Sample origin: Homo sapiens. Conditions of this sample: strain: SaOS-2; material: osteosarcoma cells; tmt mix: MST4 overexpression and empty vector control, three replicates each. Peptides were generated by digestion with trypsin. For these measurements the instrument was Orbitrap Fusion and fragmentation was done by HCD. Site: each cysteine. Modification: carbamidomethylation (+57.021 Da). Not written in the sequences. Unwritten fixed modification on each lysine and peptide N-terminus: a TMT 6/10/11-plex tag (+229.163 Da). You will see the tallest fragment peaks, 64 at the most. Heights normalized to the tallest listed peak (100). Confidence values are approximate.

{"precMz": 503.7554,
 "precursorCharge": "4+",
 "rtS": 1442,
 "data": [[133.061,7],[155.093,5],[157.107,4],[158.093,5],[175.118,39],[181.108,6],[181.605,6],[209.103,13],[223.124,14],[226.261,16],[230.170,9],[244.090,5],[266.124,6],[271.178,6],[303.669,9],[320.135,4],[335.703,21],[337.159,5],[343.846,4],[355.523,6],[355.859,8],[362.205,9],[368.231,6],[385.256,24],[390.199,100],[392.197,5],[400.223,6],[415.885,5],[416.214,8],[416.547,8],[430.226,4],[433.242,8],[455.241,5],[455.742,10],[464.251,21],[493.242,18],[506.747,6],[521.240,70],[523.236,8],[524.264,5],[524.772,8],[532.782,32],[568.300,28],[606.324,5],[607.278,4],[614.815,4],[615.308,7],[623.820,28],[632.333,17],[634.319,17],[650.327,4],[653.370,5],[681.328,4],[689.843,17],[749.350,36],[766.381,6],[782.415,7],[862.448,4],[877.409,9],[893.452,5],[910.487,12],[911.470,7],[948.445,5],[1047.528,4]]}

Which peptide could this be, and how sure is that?
CMIDQAHQEERPIR [near certain, 99%]

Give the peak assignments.
ion	m/z
y1-H2O	157.107
y1-NH3	158.093
y1	175.118
internal AH-CO	181.108
internal AH	209.103
tag ion	230.170
internal DQ	244.090
internal HQ	266.124
y4 2+	271.178
y5 2+	335.703
internal QAH	337.159
y8 3+	355.523
y8 3+ M+1	355.859
a1	362.205
y3-NH3	368.231
y3	385.256
b1	390.199
y6 2+	400.223
y7-NH3 2+	455.742
y7 2+	464.251
a2	493.242
b2	521.240
y8-NH3 2+	524.264
y8 2+	532.782
y9 2+	568.300
a3	606.324
y10-NH3 2+	623.820
y10 2+	632.333
b3	634.319
y5-NH3	653.370
y11-NH3 2+	681.328
y11 2+	689.843
b4	749.350
y6-NH3	782.415
b5	877.409
b6	948.445
y8-NH3	1047.528

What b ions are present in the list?
b1, b2, b3, b4, b5 and b6.

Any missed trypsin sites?
None were missed.

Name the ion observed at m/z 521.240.
It is b2 at m/z 521.240: the first 2 residues (CM), charge 1+.

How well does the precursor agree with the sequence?
The calculated m/z is 503.7555, so the error is -0.3 ppm.